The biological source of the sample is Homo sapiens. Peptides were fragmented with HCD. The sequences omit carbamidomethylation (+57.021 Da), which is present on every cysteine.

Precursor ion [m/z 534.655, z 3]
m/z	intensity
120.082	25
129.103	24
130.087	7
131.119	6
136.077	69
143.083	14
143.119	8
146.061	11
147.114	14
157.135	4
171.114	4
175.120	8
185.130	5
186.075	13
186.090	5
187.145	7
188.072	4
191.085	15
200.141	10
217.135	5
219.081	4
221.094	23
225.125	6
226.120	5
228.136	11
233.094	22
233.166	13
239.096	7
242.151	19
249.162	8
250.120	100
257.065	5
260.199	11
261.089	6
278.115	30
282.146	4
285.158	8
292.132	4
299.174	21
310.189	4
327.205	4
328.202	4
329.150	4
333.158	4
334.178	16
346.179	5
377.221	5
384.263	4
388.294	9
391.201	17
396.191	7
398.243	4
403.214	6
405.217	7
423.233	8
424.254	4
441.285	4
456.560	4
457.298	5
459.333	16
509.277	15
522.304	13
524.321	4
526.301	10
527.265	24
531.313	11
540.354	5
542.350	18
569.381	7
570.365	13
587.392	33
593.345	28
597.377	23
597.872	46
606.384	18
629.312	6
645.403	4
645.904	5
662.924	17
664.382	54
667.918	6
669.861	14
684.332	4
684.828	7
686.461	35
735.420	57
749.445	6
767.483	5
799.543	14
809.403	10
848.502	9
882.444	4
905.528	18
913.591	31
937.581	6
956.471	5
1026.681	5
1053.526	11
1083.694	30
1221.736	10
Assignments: y2 +KL (260.199) | y3 +K (388.294) | y4 +A (459.333) | y5 +Q (587.392) | y6 +V (686.461) | y7 +L (799.543) | y8 +N (913.591) | y8(2+) (457.298) | y9 +I (1026.681) | y10 +G (1083.694) | y10(2+) (542.350) | y11(2+) +Q (606.384) | y12(2+) +I (662.924) | b2 +NY (278.115) | b3 +I (391.201) | y5-17 (570.365) | y11-17(2+) (597.872) | b2-17 (261.089) | a2 (250.120) | int. GIN (285.158) | int. IQG (299.174) | int. NLV (327.205) | int. QAK (328.202) | int. GINL (398.243) | int. YIQ (405.217) | imm(Y) (136.077)
Possible identities: {"NYIQGINLVQAKKL": "confident, 99%"}
Modifications: none; Chemical formula: C73H124N20O20; From protein: Large ribosomal subunit protein bL12m (MRPL12, P52815); Location: 151-164; Order not fixed by the main ion series: N1-Y2, K13-L14